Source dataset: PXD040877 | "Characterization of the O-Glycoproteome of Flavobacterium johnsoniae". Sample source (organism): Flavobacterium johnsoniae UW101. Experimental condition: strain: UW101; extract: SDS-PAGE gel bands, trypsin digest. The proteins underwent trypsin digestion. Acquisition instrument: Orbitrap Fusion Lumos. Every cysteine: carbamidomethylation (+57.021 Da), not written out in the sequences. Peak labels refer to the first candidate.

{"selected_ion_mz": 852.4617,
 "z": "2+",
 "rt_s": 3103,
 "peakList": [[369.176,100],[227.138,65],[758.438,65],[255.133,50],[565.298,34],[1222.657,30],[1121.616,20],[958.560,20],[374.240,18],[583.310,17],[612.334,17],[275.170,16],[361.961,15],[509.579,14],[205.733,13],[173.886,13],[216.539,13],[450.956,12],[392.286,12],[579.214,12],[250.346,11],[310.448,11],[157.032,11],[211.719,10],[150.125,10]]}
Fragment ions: 275.170 (y2 +QK), 374.240 (y3 +V), 758.438 (y7), 958.560 (y9 +SL), 1121.616 (y10 +Y), 1222.657 (y11 +T), 255.133 (b2 +(+26)-EV), 369.176 (b3 +N), 583.310 (b5 +IT), 565.298 (b5-H2O), 227.138 (a2), 612.334 (int. PSSLVQ)
Candidate sequences:
* (+26)-EVNITYSLPSSLVQK - probable, 90%
Precursor mass error: -3.1 ppm; Matched intensity: 74%; Cleavages seen: 8 of 14; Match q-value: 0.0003; Organism: Flavobacterium johnsoniae; Residues the ladder does not order: E1-V2, S7-L8, P9-L12, Q14-K15